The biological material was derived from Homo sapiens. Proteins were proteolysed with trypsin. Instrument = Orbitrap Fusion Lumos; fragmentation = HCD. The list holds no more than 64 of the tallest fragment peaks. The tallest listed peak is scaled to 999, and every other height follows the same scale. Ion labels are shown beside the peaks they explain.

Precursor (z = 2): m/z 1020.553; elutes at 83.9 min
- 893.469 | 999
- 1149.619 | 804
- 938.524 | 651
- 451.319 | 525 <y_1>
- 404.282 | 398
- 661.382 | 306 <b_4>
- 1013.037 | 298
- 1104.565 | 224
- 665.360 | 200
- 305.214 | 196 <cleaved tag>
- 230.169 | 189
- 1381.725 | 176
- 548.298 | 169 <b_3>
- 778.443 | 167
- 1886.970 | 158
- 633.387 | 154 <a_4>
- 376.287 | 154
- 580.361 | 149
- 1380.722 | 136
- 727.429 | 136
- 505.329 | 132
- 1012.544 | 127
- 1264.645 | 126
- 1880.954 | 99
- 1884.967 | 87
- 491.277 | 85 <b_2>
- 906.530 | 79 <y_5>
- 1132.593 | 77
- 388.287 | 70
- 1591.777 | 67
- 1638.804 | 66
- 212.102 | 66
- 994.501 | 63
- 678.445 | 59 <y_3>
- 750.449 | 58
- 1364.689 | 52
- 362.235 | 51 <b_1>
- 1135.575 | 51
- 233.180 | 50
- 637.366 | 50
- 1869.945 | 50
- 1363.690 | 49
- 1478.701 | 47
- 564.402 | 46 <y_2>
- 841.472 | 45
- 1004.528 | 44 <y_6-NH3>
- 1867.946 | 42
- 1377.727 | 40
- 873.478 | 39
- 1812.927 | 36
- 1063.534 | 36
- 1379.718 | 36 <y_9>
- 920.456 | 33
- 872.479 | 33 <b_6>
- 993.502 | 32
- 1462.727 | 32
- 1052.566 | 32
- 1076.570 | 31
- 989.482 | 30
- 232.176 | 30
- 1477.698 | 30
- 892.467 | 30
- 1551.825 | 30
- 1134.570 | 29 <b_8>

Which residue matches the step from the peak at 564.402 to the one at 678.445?
Measured gap 114.043 versus residue mass 114.043: a match to asparagine (N).

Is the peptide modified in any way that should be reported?
Yes: a TMTpro tag on the N-terminus and a TMTpro tag on K13.

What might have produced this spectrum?
  (tmtpro)-GEGLPNFDNNNIK(tmtpro) (confident, 99%)